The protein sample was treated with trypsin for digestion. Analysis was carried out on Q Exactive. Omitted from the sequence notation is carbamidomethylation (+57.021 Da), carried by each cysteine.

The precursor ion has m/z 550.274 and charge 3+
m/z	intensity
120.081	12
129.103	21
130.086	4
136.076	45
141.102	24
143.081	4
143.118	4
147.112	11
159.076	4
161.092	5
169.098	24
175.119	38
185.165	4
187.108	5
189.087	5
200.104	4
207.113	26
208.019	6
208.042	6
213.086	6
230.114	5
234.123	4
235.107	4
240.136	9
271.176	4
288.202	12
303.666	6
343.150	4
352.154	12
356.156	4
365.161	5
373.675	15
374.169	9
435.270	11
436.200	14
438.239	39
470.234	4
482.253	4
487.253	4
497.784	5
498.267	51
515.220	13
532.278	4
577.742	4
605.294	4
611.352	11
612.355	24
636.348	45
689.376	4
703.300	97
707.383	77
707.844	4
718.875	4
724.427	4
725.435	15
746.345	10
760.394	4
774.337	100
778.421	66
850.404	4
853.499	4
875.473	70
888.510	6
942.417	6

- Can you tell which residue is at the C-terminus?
  Arginine [R].

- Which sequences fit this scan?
  STERNDAPAASNFIR 99%

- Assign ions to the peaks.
  b7+ 774.337; b6+ 703.300; y6+ 707.383; y8+ 875.473; y7+ 778.421; y5+ 636.348; y8++ 438.239; y1+ 175.119; internal AP 169.098; internal AP-CO 141.102; b8++ 436.200; internal ERND 515.220; y2+ 288.202; b6++ 352.154; imm F 120.081; y3+ 435.270; a7+ 746.345; internal APA 240.136; internal AAS 230.114; a2+ 161.092; b2+ 189.087; internal AA 143.081; b6-H2O++ 343.150; internal AS 159.076; y6-H2O+ 689.376; y2-NH3+ 271.176
Likely interfering peptide: SGTQLLPPER/2 at m/z 549.30, with b4+ 374.169; b5+ 487.253; y4+ 498.267; y5+ 611.352